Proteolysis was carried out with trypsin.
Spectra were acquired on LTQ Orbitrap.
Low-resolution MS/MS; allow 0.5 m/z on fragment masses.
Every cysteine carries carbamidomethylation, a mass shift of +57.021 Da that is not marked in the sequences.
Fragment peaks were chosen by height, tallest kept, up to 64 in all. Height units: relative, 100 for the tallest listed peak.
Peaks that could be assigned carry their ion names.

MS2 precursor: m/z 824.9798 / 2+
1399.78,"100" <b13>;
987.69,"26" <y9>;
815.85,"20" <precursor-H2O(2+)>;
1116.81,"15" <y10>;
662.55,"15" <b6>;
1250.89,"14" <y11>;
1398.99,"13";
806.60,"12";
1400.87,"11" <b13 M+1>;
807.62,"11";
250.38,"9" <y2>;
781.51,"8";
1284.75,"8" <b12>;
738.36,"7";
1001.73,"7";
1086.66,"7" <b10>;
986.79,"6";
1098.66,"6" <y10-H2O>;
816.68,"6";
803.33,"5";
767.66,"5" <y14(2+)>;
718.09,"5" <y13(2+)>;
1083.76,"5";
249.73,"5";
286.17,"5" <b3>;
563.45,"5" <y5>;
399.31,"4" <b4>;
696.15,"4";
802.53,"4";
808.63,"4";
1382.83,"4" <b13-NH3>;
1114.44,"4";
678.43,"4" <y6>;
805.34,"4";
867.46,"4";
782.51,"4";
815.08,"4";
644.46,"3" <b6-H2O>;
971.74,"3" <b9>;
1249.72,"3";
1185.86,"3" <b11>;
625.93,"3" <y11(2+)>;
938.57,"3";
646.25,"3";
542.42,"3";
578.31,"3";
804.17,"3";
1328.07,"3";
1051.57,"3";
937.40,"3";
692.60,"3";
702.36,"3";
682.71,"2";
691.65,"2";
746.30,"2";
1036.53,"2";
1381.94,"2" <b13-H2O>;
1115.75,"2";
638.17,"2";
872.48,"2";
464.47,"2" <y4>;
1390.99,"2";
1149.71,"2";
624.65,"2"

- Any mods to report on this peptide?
  Yes. What should be reported: a heavy SILAC label on K5 and a heavy SILAC label on K15.

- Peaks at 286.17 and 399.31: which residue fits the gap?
  Difference 113.14, in line with leucine or isoleucine (L/I) (residue mass 113.08).

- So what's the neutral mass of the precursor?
  Computed: 1647.945 Da. Method: (m/z − 1.00728) × 2.

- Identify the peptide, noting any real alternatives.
  DVAIK(+6.02)EPLVDVVDPK(+6.02) [firm]

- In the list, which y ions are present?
  y2, y4, y5, y6, y9, y10, y11, y13 and y14.

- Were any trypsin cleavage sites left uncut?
  The peptide contains none.